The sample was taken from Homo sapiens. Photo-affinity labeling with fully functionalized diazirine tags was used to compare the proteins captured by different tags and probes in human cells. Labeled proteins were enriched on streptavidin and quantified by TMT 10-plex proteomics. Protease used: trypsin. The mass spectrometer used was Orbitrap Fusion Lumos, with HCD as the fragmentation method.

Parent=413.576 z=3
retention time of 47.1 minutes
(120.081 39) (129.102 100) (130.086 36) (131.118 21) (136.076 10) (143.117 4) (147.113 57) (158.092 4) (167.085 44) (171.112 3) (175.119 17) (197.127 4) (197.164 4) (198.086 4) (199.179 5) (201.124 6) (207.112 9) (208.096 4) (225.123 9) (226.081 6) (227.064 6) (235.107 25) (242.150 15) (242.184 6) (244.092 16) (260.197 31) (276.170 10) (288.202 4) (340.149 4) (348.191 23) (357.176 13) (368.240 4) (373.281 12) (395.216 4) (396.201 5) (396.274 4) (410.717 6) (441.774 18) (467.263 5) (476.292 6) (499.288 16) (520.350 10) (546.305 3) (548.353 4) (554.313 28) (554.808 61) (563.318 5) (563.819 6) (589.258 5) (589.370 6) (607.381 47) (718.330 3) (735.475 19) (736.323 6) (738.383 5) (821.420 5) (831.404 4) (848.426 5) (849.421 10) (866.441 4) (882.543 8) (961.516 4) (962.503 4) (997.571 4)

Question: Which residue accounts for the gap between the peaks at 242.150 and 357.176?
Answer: They sit 115.026 apart, and that matches aspartate (D) (residue mass 115.027).

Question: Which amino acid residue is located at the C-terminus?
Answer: K = lysine.

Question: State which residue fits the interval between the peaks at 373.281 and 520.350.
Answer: That is a gap of 147.069, so it matches phenylalanine (F) (residue mass 147.068).

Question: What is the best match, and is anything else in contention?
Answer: LQDFKSFLLK
Certainty: 99%

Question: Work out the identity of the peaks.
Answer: 129.102 y1-H2O; 554.808 y9-NH3++; 147.113 y1; 607.381 y5; 120.081 Imm-F; 130.086 y1-NH3; 260.197 y2; 554.313 y9-H2O++; 235.107 internal-SF; 348.191 internal-SFL; 735.475 y6; 441.774 y7++; 499.288 y8++; 244.092 internal-QD; 242.150 b2; 357.176 b3; 373.281 y3; 849.421 b7-NH3; 276.170 internal-FK; 520.350 y4; 207.112 internal-SF-CO; 225.123 b2-NH3; 882.543 y7; 242.184 y2-H2O; 589.370 y5-H2O; 563.819 y9++ isotope; 848.426 b7-H2O; 563.318 y9++; 962.503 b8-NH3; 368.240 y6++; 340.149 b3-NH3; 961.516 b8-H2O; 866.441 b7; 997.571 y8

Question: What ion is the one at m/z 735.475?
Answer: Ion y6 is the peak at m/z 735.475: the last 6 residues (KSFLLK), charge 1+.

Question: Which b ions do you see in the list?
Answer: b2, b3 and b7.

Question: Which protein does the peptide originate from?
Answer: Serine hydroxymethyltransferase, mitochondrial (SHMT2, P34897), residues 465 to 474.

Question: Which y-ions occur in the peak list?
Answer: y1, y2, y3, y4, y5, y6, y7, y8 and y9.